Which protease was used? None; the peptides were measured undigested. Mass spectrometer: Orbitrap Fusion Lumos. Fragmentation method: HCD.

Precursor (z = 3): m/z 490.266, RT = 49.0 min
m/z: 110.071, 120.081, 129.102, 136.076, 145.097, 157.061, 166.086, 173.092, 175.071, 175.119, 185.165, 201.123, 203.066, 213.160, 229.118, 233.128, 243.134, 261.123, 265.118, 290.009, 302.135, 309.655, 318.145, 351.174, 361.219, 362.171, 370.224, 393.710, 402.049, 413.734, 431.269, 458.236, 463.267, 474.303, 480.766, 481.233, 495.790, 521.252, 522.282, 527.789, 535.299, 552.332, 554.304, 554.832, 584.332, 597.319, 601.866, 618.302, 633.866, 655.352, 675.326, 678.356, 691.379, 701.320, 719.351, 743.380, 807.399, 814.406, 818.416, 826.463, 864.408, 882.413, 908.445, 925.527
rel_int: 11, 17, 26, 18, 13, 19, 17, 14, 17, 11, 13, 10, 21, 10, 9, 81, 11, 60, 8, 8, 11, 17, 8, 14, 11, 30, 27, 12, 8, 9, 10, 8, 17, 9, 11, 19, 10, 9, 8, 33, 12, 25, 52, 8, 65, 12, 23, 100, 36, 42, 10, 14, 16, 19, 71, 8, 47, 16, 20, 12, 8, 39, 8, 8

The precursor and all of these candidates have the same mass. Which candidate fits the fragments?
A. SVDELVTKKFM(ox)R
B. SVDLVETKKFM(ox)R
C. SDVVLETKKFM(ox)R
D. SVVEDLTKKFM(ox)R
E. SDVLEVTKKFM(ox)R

Chosen: E (SDVLEVTKKFM(ox)R). Matches (b and y ions) = 9 for A, 8 for B, 9 for C, 6 for D and 12 for E.

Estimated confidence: very strong
Assignments: 120.081 Imm-F | 175.071 a2 | 175.119 y1 | 203.066 b2 | 302.135 b3 | 413.734 y6^2 | 431.269 y7-CH4SO^2 | 463.267 y7^2 | 495.790 y8-CH4SO^2 | 527.789 y8^2 | 552.332 y9-CH4SO^2 | 584.332 y9^2 | 597.319 y4 | 601.866 y10-CH4SO^2 | 633.866 y10^2 | 691.379 y11^2 | 826.463 y6 | 925.527 y7